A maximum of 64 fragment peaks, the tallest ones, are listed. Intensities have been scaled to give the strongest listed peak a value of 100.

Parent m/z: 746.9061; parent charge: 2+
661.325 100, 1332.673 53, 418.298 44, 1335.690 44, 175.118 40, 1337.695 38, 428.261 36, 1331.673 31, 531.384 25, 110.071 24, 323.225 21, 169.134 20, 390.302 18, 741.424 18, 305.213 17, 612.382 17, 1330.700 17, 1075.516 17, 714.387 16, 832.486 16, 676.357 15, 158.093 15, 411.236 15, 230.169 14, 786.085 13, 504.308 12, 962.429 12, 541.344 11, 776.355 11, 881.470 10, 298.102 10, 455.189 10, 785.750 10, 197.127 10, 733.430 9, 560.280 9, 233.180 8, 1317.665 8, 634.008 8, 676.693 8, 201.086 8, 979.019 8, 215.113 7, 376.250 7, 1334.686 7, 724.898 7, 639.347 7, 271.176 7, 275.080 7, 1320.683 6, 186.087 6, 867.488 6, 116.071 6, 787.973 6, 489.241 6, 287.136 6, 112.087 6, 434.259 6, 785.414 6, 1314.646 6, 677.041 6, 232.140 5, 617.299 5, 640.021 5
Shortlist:
1) [TMTpro]-LIWDTAGQER	confident
Modified residues: a TMTpro tag on the N-terminus | Precursor error: -2.0 ppm | Intensity explained: 35% | Bond coverage: 7 of 9 | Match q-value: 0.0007 | Neutral mass: 1491.798 Da
Matched peaks: 112.087 [immonium R-NH3], 158.093 [y1-NH3], 175.118 [y1], 287.136 [y2-NH3], 305.213 [whole tag], 390.302 [a1], 418.298 [b1], 489.241 [y4], 531.384 [b2], 560.280 [y5], 661.325 [y6], 776.355 [y7], 832.486 [b4], 962.429 [y8], 1075.516 [y9]

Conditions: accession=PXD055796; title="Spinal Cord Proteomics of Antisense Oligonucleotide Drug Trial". The biological material was derived from Homo sapiens. Sample details: run type: fraction series; material: spinal cord tissue; extract: high-pH reversed-phase peptide fraction; fraction: 87. The peptides come from proteins digested with trypsin. Instrument: Orbitrap Astral, HCD.